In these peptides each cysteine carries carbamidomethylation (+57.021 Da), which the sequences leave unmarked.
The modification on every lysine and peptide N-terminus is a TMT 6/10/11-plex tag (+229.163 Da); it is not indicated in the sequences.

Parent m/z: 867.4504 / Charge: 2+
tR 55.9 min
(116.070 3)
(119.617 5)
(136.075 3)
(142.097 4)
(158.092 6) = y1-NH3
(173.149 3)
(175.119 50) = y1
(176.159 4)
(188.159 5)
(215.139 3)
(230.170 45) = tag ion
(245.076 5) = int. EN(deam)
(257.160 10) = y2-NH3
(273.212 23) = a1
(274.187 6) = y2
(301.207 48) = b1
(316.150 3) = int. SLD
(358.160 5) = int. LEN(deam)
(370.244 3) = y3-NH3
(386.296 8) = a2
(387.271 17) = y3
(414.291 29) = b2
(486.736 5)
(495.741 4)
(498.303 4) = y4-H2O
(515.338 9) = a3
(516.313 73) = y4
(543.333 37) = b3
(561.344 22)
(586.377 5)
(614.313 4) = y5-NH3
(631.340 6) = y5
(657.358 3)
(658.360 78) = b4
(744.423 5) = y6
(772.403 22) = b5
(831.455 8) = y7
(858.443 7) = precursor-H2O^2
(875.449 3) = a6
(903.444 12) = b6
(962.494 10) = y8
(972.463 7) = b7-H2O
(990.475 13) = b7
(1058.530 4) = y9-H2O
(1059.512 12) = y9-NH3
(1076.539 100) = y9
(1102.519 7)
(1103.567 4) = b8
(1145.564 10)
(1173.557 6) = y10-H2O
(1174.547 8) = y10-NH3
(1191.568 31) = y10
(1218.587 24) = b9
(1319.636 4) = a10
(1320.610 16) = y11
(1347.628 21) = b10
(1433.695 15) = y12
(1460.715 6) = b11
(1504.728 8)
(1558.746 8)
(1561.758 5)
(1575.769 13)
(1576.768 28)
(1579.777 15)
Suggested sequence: ALEN(deam)NMSLDEIVR (0.99)
Modifications: deamidation on N4
Formula: C70[13C]4H125N18[15N]O26S
Matched intensity: 83%
Backbone bonds with an ion: 12 of 12
Source protein: Carbamoyl-phosphate synthase [ammonia], mitochondrial (Cps1, Q8C196)
Order not fixed by the main ion series: none

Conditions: Sample from Mus musculus. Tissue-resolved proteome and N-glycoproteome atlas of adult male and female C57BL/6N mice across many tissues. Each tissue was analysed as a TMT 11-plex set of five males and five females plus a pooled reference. Recorded for this sample: strain: C57BL/6N; sex: male and female mixed in TMT set. The proteins were cleaved with trypsin. Mass spectrometer: Orbitrap Exploris 240. Fragmentation method: HCD.